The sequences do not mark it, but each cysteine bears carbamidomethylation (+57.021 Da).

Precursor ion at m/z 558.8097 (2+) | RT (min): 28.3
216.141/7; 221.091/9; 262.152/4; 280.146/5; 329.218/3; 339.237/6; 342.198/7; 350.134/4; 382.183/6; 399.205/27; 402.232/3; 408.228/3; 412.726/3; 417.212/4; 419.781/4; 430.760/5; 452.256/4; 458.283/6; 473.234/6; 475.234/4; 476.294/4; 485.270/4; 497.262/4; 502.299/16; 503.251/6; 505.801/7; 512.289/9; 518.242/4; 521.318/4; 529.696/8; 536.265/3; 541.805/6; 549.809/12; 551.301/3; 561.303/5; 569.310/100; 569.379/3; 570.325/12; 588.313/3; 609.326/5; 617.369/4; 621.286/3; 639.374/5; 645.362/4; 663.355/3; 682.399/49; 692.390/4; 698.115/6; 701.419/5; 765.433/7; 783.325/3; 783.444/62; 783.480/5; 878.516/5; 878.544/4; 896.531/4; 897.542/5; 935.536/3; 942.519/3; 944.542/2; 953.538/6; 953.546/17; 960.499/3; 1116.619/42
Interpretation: YGLTLGIHSR
Posterior probability: 99%
Alternative assignments: none in contention
Molecular formula: C50H81N15O14 | Monoisotopic mass: 1115.6087 Da | Precursor mass error: -3.5 ppm | Share of listed intensity explained: 55% | Bond coverage: 9 of 9 | Organism: Caulobacter vibrioides | Observed mass: 1115.605 Da | Order taken from the database: none
What each peak is: y2 +SR = 262.152 | y3 +H = 399.205 | y4 +I = 512.289 | y5 +G = 569.310 | y6 +L = 682.399 | y7 +T = 783.444 | y8 +L = 896.531 | y9 +G = 953.546 | b2 +YG = 221.091 | b9 = 942.519 | y3-NH3 = 382.183 | y5-H2O = 551.301 | y7-H2O = 765.433 | y8-H2O = 878.516 | y9-H2O = 935.536 | b4-H2O = 417.212 | p-H2O^2+ = 549.809

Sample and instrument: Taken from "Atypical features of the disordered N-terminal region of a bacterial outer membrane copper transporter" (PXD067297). Taxonomy: Caulobacter vibrioides NA1000. Recorded for this sample: strain: NA1000; medium: PYE. Protein cleavage by trypsin. Which instrument? timsTOF Pro.